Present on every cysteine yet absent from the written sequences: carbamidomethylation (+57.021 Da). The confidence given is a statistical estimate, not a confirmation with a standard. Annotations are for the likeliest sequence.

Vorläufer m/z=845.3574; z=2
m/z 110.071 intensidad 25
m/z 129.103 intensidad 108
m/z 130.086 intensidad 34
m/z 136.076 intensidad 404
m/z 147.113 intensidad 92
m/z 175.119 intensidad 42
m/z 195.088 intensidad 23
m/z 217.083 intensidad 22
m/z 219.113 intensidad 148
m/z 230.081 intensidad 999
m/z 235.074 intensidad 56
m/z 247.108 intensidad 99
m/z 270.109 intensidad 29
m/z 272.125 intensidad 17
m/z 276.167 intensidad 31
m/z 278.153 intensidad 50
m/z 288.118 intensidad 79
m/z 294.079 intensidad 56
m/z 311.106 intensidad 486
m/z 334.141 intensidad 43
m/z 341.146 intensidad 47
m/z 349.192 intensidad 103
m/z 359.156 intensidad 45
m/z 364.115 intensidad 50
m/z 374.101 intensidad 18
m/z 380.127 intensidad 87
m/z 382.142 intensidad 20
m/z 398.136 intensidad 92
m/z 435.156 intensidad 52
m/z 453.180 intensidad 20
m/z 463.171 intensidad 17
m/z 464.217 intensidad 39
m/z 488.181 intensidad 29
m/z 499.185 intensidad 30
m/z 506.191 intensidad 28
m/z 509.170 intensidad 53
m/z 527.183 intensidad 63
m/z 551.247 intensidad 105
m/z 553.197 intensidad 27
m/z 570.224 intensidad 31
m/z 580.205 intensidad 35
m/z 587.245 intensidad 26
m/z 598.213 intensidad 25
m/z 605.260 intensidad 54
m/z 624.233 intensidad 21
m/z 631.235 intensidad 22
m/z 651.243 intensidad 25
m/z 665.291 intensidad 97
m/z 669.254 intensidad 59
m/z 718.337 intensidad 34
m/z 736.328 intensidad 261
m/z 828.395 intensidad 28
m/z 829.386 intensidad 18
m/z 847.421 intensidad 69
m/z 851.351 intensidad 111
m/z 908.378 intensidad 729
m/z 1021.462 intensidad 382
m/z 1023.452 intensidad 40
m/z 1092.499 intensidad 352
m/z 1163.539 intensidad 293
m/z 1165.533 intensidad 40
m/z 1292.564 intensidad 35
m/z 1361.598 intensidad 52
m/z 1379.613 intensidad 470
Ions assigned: {"908.378": "y9", "311.106": "b2", "1379.613": "y14", "136.076": "imm. Y", "1021.462": "y10", "1092.499": "y11", "1163.539": "y12", "736.328": "y7", "851.351": "y8", "129.103": "y1-H2O", "551.247": "y5", "349.192": "y3", "247.108": "b2-CH4SO", "665.291": "y6", "147.113": "y1", "398.136": "b3", "380.127": "b3-H2O", "288.118": "int(SEA)", "527.183": "b4", "669.254": "b6", "235.074": "int(M(ox)S)", "605.260": "b6-CH4SO", "509.170": "b4-H2O", "1361.598": "y14-H2O", "435.156": "int(M(ox)SEA)", "278.153": "y2", "364.115": "int(M(ox)SE)", "359.156": "int(SEAA)", "334.141": "b3-CH4SO", "464.217": "y4", "580.205": "b5-H2O", "718.337": "b7-CH4SO", "130.086": "y1-NH3", "570.224": "a5", "499.185": "a4", "270.109": "int(SEA-H2O)", "651.243": "b6-H2O", "598.213": "b5", "217.083": "int(SE)", "272.125": "int(EAA)"}
Ranking: {"YM(ox)SEAALGDANSDAMK": "very strong"}
Modifications: oxidation on M2 | Molecular formula: C68H108N18O28S2 | Backbone bonds with an ion: 14 of 15 | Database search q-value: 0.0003 | Protein match: Ribulose bisphosphate carboxylase/oxygenase activase, chloroplastic (LOC100836073, I1IJ15) | Position in protein: 407-422 | Precursor neutral mass: 1688.700 Da | Stretches of unproven order: Y1-M2

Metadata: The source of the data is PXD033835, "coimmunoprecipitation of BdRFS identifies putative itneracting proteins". Sample source (organism): Brachypodium distachyon. Sample details: material: leaf; health: healthy; extract: co-immunoprecipitation eluate, in-gel trypsin digest. Protease for the digest: trypsin. Mass spectrometer: Q Exactive HF. Multiply charged fragments may be listed at their singly charged m/z, since the data were charge-deconvoluted.